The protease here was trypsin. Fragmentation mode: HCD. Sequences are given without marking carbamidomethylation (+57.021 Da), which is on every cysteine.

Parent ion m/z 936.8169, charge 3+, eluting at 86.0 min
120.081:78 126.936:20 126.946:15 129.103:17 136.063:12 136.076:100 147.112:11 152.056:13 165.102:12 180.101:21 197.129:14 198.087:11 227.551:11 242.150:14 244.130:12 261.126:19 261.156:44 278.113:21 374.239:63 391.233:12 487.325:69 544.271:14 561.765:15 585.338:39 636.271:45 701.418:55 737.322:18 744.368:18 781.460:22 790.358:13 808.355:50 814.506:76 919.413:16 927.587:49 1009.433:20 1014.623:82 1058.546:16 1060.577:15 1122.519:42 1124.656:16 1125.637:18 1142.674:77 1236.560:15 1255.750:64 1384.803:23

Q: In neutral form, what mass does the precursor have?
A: 2807.429 Da, where the mass equals 3 times (m/z − 1.00728).

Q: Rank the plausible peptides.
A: LM(ox)EM(ox)VTASNLNSTEIQSLIDVLLNK (99%)

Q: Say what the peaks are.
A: {"1014.623": "y9+", "1142.674": "y10+", "814.506": "y7+", "487.325": "y4+", "1255.750": "y11+", "374.239": "y3+", "701.418": "y6+", "808.355": "b7+", "927.587": "y8+", "636.271": "b5+", "261.156": "y2+", "1122.519": "b10+", "1384.803": "y12+", "1009.433": "b9+", "261.126": "b2+", "737.322": "b6+", "1125.637": "y10-NH3+", "129.103": "y1-H2O+", "1124.656": "y10-H2O+", "1236.560": "b11+", "242.150": "int. IQ", "197.129": "b2-CH4SO+", "790.358": "b7-H2O+", "244.130": "y2-NH3+", "147.112": "y1+"}

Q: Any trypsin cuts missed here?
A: No, none.

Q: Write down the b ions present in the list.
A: b2, b5, b6, b7, b9, b10 and b11.

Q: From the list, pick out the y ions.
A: y1, y2, y3, y4, y6, y7, y8, y9, y10, y11 and y12.

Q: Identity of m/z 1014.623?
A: That's y9+ at m/z 1014.623, in other words the last 9 residues (SLIDVLLNK), charge 1+.